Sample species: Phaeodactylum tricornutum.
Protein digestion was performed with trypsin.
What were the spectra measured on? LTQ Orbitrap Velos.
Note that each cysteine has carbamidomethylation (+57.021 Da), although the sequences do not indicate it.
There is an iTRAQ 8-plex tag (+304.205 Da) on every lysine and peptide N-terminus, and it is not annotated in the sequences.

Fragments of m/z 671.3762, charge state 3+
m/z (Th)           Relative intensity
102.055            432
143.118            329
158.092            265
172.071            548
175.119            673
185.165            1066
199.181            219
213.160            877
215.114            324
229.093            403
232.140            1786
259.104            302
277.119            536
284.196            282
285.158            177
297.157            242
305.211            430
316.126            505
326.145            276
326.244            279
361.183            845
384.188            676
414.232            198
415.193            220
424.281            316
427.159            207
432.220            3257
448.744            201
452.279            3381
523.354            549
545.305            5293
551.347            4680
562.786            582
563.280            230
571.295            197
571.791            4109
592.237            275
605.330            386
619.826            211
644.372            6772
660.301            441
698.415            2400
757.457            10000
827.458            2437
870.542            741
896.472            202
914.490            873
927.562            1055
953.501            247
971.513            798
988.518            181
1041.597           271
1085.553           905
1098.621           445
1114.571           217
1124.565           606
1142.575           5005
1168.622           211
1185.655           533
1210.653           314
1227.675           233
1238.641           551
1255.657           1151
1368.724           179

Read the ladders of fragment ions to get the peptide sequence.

Precursor m/z 671.3762, charge 3+, neutral mass 2011.107 Da.

y ions in order from the C-terminus, measured from water plus a proton (19.018):
y1 175.119: +156.101 = R
y2 232.140: +57.021 = G
y3 361.183: +129.043 = E
y4 432.220: +71.037 = A
y5 545.305: +113.085 = L/I
y6 644.372: +99.067 = V
y7 757.457: +113.085 = L/I
y8 870.542: +113.085 = L/I
y9 927.562: +57.020 = G
y10 1041.597: +114.035 = N
y11 1098.621: +57.024 = G
y12 1185.655: +87.034 = S
From the last y ion to the intact peptide (MH+): 826.46 = an unresolved gap

b ions in order from the N-terminus, measured from a proton (1.007):
b1 452.279: +451.272 = F with the terminal +304.21
b2 551.347: +99.068 = V
b3 698.415: +147.068 = F
b4 827.458: +129.043 = E
b5 914.490: +87.032 = S
b6 971.513: +57.023 = G
b7 1085.553: +114.040 = N
b8 1142.575: +57.022 = G
b9 1255.657: +113.082 = L/I

The peptide assignment is FVFESGNGIIVLAEGR, for which the calculated mass is 2011.105 Da. These steps cannot tell L from I.

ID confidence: 99%
Peak labels:
ion	m/z
y1	175.119
y2	232.140
y3	361.183
y4	432.220
y5	545.305
y6	644.372
y7	757.457
y8	870.542
y9	927.562
y10	1041.597
y11	1098.621
y12	1185.655
b1	452.279
b2	551.347
b3	698.415
b4	827.458
b5	914.490
b6	971.513
b7	1085.553
b8	1142.575
b9	1255.657
y1-NH3	158.092
y2-NH3	215.114
y4-NH3	415.193
y12-NH3	1168.622
b5-H2O	896.472
b6-H2O	953.501
b8-H2O	1124.565
b9-NH3	1238.641
a1	424.281
a2	523.354
internal GN	172.071
internal IV-CO	185.165
internal IV	213.160
internal GNG	229.093
internal SGN	259.104
internal FE	277.119
internal GII	284.196
internal SGNG	316.126
internal IIV	326.244
imm. E	102.055
tag ion	305.211